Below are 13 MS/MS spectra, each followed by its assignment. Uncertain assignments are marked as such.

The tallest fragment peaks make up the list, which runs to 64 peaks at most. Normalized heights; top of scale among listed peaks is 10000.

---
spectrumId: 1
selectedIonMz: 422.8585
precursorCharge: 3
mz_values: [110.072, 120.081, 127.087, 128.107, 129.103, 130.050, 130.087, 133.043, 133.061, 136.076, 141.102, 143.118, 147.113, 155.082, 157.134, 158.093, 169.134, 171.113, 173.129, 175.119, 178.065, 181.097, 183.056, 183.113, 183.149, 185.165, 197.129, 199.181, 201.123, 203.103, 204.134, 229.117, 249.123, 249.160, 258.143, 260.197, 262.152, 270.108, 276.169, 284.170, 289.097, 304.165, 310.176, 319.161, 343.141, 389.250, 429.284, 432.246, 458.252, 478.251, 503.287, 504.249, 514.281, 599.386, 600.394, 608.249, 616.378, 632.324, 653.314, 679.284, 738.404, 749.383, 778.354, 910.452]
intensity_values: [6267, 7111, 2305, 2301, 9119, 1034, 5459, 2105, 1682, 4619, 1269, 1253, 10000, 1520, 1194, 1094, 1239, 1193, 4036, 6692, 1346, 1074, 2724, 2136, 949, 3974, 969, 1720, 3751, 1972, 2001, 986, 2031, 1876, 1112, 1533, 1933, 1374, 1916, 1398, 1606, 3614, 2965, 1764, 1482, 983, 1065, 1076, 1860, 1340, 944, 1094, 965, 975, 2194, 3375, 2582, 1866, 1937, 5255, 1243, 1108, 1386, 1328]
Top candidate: no peptide assigned

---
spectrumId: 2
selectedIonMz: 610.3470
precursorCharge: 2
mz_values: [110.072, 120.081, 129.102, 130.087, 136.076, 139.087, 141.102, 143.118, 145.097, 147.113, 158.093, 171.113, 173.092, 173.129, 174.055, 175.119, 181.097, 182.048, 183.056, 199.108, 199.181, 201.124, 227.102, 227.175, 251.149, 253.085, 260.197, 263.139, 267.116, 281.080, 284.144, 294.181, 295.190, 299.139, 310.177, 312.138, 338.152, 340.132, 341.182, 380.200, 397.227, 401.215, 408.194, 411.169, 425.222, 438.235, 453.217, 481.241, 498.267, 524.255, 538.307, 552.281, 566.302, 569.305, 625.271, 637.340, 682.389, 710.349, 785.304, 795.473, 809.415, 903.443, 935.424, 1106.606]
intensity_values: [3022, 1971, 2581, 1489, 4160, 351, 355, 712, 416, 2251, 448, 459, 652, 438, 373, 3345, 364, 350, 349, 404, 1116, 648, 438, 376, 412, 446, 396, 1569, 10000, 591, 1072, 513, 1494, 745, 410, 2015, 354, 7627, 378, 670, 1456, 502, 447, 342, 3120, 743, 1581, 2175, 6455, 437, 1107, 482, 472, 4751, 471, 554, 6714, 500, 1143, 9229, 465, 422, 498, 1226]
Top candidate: not identified

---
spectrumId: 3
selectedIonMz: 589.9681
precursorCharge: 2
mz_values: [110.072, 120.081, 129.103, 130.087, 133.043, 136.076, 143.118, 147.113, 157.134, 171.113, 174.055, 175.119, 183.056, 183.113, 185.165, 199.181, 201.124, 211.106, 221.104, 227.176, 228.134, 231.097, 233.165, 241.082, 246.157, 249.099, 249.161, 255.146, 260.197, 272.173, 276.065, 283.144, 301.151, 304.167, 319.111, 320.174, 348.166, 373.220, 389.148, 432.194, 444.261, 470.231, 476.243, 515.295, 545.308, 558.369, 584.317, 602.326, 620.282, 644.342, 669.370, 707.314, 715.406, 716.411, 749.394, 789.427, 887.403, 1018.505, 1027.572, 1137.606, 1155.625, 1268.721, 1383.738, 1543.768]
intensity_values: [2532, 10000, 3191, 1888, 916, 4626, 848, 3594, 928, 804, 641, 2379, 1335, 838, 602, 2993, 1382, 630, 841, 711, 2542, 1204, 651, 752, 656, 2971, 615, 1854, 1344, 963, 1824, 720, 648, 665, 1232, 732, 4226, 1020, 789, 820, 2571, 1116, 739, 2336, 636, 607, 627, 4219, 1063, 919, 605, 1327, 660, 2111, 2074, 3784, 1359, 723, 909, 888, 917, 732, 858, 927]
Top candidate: not identified

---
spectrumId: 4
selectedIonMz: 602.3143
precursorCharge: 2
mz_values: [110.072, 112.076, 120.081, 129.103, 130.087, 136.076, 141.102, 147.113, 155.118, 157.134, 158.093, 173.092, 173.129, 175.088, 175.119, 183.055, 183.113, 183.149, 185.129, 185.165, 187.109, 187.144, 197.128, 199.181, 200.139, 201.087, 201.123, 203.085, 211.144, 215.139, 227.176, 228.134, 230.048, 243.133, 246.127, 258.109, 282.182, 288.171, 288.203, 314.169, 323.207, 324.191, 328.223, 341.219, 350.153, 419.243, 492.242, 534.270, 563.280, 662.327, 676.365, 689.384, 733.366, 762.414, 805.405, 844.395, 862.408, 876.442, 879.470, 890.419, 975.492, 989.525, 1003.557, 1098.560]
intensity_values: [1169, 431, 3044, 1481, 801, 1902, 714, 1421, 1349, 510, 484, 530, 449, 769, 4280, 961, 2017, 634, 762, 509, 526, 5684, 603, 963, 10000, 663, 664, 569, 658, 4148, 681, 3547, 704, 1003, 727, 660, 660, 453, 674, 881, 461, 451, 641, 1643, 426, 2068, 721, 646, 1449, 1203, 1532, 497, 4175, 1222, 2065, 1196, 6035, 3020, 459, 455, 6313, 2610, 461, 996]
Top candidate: no peptide assigned

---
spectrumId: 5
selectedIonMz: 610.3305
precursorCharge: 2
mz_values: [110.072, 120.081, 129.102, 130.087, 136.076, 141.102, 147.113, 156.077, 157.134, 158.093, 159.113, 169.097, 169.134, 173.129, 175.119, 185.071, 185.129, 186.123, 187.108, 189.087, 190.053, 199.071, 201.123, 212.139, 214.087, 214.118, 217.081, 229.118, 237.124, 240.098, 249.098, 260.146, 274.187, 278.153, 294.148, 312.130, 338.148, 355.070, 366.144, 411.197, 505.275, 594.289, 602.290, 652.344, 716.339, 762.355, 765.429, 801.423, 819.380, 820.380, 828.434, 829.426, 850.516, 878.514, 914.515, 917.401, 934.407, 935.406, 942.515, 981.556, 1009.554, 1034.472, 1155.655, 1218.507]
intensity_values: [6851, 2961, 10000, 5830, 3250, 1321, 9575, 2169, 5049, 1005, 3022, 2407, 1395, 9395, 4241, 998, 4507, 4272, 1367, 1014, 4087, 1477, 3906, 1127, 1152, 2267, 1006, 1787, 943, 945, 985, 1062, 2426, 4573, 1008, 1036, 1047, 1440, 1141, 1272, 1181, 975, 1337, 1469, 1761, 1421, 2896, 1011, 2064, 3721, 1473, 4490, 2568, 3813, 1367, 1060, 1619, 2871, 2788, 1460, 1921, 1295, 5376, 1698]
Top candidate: no peptide assigned

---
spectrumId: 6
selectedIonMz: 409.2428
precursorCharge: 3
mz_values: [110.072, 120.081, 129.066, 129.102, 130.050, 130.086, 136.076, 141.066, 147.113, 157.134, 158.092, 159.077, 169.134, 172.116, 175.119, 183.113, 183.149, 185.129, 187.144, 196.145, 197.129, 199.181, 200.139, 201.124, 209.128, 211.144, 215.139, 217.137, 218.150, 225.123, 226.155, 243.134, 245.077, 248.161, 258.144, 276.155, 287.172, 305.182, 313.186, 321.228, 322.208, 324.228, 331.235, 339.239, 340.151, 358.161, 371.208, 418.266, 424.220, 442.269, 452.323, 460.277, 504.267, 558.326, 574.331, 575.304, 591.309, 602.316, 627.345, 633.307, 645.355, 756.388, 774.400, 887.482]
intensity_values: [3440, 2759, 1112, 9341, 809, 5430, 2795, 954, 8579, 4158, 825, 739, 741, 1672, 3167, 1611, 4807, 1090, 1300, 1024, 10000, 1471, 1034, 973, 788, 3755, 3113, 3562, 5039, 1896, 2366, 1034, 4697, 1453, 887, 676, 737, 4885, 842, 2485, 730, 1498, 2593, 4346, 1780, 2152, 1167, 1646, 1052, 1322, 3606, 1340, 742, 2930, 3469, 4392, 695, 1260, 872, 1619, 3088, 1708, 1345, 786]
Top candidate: KPEIEKPKEK
Chance of being right: 0.25
Close rivals: KPIEEKPKEK (confidence 0.05)
Two adjacent residues could be the other way round.
Peak identities (first sequence): y1 = 147.113, y2 = 276.155, b2 = 226.155, y1-H2O = 129.102, y1-NH3 = 130.086, y2-H2O = 258.144, y6-NH3 2+ = 371.208, b2-NH3 = 209.128

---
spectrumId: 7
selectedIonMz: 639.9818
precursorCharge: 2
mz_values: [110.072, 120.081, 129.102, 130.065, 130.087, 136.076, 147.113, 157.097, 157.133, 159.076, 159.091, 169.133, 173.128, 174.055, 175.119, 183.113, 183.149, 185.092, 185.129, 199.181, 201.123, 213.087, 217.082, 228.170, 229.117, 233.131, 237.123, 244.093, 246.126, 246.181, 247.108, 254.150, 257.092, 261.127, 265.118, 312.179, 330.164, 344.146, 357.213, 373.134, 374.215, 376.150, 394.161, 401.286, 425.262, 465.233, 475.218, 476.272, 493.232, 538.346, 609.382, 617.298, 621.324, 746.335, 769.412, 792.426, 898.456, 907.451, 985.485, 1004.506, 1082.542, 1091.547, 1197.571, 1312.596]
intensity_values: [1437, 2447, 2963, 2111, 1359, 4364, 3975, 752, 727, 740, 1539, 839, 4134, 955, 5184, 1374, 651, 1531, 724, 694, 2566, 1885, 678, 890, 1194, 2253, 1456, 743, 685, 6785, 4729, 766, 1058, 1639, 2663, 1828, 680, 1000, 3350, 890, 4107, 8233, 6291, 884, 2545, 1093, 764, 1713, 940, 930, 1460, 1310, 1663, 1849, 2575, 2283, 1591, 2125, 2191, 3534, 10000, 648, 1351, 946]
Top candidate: no confident match

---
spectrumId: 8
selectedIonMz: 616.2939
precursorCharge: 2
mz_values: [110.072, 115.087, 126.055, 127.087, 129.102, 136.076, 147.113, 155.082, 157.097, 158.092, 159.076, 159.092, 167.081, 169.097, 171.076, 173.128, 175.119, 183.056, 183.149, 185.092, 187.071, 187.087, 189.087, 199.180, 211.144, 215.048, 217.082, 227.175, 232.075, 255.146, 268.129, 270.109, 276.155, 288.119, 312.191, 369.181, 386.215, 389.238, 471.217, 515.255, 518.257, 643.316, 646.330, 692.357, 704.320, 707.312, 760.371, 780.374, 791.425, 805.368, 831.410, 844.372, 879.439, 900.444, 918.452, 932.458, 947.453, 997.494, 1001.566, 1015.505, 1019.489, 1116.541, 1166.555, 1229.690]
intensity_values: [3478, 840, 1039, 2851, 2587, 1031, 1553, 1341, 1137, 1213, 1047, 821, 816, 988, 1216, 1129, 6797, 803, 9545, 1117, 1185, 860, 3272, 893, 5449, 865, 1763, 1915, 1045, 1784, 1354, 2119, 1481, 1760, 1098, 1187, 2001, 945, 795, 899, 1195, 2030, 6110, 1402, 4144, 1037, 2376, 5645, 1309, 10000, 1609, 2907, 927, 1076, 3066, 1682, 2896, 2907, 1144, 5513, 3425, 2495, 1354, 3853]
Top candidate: SEPLTGEEVDR
Chance of being right: 0.98
Peak identities: y1 = 175.119, y4 = 518.257, y6 = 704.320, y7 = 805.368, y8 = 918.452, y9 = 1015.505, b2 = 217.082, y1-NH3 = 158.092, y8-H2O = 900.444, y9-H2O = 997.494, a2 = 189.087, internal TGE-H2O = 270.109, internal TGE = 288.119, internal PLT = 312.191

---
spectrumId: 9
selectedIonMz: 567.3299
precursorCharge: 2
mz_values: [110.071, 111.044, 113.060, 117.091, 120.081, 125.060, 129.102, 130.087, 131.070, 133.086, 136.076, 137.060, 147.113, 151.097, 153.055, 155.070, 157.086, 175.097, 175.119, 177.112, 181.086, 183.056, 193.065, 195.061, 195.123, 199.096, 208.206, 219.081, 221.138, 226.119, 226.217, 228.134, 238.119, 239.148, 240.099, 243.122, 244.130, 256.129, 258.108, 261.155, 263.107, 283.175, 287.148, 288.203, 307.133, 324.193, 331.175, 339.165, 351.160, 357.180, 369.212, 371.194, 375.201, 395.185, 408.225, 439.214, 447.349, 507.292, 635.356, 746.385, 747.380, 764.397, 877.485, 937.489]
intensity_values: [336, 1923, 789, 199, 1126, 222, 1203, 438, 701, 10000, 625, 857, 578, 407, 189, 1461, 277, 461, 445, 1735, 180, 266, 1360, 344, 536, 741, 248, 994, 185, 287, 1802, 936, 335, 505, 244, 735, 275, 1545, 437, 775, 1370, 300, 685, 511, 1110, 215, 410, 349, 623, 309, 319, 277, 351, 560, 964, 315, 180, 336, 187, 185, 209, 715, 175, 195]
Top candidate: unassigned

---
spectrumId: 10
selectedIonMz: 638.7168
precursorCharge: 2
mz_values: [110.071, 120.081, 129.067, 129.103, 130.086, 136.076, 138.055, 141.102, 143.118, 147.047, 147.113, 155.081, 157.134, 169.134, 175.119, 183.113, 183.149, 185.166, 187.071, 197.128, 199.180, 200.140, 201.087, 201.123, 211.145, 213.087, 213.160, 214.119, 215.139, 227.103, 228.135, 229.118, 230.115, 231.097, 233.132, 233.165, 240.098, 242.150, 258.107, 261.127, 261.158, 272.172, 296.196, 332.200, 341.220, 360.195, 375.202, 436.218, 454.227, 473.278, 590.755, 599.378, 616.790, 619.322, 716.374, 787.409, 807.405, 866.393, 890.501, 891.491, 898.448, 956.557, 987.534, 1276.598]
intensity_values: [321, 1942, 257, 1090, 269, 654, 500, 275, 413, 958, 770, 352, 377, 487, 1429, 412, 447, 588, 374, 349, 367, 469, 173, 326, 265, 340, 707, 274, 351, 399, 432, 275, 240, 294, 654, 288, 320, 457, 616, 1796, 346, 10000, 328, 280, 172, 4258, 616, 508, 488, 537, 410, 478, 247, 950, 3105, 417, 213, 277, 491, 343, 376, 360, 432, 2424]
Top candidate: no confident match

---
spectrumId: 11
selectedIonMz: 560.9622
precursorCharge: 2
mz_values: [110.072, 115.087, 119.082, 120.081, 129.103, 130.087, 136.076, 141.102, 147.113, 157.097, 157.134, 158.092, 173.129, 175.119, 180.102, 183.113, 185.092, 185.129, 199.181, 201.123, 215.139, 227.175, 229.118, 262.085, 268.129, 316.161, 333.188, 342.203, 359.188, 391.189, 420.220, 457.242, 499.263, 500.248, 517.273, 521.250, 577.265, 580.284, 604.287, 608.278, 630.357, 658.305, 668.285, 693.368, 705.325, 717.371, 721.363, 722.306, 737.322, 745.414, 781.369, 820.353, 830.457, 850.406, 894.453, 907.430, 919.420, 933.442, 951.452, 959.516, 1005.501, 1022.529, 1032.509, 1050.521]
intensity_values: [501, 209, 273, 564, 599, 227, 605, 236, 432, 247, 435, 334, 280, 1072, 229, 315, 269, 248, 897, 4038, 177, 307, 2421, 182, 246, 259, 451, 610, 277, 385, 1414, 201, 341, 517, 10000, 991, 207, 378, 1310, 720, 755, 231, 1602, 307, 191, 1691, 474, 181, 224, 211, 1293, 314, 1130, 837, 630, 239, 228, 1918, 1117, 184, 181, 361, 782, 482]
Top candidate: no confident match

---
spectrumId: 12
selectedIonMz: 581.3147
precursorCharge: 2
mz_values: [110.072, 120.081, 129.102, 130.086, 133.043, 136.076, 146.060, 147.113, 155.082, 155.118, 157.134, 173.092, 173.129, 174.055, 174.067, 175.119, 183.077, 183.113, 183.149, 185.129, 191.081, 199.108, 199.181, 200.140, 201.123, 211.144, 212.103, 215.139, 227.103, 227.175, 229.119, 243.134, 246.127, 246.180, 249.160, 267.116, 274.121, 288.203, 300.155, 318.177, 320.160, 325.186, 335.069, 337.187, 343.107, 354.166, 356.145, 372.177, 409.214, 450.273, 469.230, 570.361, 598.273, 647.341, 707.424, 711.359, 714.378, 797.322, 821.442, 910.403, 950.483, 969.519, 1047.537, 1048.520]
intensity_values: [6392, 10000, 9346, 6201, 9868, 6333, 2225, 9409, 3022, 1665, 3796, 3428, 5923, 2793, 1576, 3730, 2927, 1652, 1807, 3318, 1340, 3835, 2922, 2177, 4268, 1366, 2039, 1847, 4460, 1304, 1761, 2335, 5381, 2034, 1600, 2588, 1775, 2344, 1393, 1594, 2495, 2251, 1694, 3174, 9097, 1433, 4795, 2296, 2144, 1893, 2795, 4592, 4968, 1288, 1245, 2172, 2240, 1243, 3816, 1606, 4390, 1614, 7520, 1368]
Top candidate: unassigned

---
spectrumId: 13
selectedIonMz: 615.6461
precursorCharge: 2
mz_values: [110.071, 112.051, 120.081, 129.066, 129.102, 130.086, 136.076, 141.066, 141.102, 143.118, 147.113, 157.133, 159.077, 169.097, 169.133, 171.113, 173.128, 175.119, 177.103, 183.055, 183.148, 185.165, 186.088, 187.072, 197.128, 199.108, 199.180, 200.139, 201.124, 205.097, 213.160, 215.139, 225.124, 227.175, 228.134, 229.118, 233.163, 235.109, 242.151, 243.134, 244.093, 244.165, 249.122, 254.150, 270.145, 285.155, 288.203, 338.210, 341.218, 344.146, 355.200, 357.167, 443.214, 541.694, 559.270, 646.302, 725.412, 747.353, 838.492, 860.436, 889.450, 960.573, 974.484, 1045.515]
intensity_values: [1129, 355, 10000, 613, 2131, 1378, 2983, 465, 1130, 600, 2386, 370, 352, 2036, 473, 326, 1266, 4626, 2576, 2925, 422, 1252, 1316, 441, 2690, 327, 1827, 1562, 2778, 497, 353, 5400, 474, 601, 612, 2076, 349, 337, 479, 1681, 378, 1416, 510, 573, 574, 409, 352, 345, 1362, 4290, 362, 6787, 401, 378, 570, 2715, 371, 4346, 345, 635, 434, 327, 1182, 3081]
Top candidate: none found

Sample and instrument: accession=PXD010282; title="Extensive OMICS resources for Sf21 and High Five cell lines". The study covers Spodoptera frugiperda and Trichoplusia ni. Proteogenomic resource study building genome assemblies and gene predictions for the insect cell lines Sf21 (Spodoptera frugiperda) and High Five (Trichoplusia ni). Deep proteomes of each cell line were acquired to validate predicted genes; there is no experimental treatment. The peptides result from digestion with trypsin. Multiply charged fragments may be listed at their singly charged m/z, since the data were charge-deconvoluted.